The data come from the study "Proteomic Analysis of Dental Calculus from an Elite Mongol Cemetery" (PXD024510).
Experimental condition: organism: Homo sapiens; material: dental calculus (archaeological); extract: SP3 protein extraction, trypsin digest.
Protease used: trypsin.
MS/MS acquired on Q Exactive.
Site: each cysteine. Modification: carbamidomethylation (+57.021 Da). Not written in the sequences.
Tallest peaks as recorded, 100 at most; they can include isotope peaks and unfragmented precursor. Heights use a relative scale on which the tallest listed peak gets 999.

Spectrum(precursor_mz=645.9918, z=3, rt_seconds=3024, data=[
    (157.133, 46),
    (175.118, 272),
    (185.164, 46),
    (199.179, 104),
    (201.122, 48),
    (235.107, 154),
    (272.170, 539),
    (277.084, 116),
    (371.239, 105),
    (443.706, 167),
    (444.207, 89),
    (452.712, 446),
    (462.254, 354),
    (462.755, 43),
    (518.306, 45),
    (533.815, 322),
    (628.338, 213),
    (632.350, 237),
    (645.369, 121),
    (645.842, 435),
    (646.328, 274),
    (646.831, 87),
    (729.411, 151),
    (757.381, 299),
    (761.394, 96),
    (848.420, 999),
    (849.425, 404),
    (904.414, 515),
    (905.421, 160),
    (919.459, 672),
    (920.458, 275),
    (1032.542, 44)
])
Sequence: QRETLEM[Oxidation]IASENFVPR (high)
PTMs: oxidation on M7
Chemical formula: C82H134N24O28S
Precursor mass error: +0.8 ppm
Explained intensity: 72%
Cleavages seen: 11 of 15
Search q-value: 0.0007
Order taken from the database: Q1-L5
Peaks accounted for: y(1) at 175.118 | y(2) at 272.170 | int(EM[Oxidation]) at 277.084 | y(3) at 371.239 | b(7)-H2O^2 at 443.706 | b(7)-H2O^2 13C at 444.207 | b(7)^2 at 452.712 | y(4) at 518.306 | b(5) at 628.338 | y(5) at 632.350 | b(6) at 757.381 | y(6) at 761.394 | y(7) at 848.420 | y(7) 13C at 849.425 | b(7) at 904.414 | b(7) 13C at 905.421 | y(8) at 919.459 | y(8) 13C at 920.458 | y(9) at 1032.542